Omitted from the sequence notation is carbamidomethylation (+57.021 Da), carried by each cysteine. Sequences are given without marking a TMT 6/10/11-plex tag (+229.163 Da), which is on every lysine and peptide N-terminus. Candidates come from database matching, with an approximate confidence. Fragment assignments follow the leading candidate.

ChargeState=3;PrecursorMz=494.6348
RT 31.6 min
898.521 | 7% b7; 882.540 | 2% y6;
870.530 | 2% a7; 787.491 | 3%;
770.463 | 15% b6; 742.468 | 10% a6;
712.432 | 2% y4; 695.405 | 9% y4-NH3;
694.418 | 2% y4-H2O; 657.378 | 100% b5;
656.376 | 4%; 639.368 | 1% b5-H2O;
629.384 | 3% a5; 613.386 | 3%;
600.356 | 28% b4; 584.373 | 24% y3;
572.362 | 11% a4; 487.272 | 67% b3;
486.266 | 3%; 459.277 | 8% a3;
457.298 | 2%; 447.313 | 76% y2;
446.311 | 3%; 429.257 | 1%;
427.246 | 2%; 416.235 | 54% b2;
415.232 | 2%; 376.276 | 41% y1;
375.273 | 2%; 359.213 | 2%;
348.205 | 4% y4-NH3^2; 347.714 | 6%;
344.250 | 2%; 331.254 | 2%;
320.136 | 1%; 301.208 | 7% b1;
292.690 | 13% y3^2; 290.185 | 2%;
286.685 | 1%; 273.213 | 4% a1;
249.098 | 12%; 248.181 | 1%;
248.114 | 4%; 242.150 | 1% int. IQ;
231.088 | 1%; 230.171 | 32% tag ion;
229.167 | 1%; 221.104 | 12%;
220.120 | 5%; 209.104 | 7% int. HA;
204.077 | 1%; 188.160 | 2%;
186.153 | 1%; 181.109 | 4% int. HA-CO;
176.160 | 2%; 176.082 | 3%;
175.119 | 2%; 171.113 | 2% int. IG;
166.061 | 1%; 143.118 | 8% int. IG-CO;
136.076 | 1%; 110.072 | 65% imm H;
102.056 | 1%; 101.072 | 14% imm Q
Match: ADAIGIQHAK (99%)
Chemical formula: C60[13C]8H114N16[15N]2O18 | Monoisotopic mass: 1480.8768 Da | Share of listed intensity explained: 87% | Bond coverage: 9 of 9 | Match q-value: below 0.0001 | Precursor neutral mass: 1480.883 Da

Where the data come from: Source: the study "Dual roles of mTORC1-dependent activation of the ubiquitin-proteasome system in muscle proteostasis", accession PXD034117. The sample derives from Mus musculus. Conditions of this sample: material: skeletal muscle. Enzymatic digestion was performed using trypsin. MS/MS acquired on Q Exactive HF.